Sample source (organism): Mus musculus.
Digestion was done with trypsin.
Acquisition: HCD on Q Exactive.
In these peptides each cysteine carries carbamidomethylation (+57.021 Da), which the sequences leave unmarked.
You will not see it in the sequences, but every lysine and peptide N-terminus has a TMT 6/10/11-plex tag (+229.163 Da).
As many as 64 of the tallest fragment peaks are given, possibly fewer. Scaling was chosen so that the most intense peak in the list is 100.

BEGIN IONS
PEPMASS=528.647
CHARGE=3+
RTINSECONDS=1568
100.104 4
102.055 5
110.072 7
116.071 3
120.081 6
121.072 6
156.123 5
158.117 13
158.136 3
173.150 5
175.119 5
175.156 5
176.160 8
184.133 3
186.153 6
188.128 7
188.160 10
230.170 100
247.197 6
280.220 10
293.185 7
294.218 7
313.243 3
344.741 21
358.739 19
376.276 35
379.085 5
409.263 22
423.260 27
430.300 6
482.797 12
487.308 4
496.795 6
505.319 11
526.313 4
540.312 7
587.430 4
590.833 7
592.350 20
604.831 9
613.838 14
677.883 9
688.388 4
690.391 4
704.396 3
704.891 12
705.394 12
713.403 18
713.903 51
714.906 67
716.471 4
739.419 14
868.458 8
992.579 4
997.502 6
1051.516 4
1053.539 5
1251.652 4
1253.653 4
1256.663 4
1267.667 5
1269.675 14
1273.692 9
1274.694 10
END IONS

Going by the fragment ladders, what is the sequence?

For the precursor at m/z 528.647 in charge state 3+, the neutral mass is 1582.919 Da.

The y series goes from the C-terminus, and its starting value is water plus a proton (19.018):
y1 376.276: +357.258 = K(+229.16)
y2 505.319: +129.043 = E
y3 592.350: +87.031 = S
y4 739.419: +147.069 = F
y5 868.458: +129.039 = E
y6 997.502: +129.044 = E
Last y ion to MH+: 586.42 = K(+229.16) with the terminal +229.16

b ladder as read from the N-terminus, with a proton (1.007) as the base:
b1 587.430: +586.423 = K(+229.16) with the terminal +229.16
b2 716.471: +129.041 = E
b4 992.579: +276.108 = a gap that could be E + F
Step from the final b ion to the whole peptide (MH+ - H2O): 573.34 = residues left unassigned

The matching sequence is KEEFSEK, which has a calculated mass of 1582.918 Da.

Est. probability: 99%
Peak identities: immonium E (102.055), immonium F (120.081), intact tag (230.170), b1++ (294.218), b2++ (358.739), y1 (376.276), b3++ (423.260), y2-H2O (487.308), b4++ (496.795), y2 (505.319), b5++ (540.312), b1 (587.430), y3 (592.350), b6++ (604.831), b2 (716.471), y4 (739.419), y5 (868.458), b4 (992.579), y6 (997.502)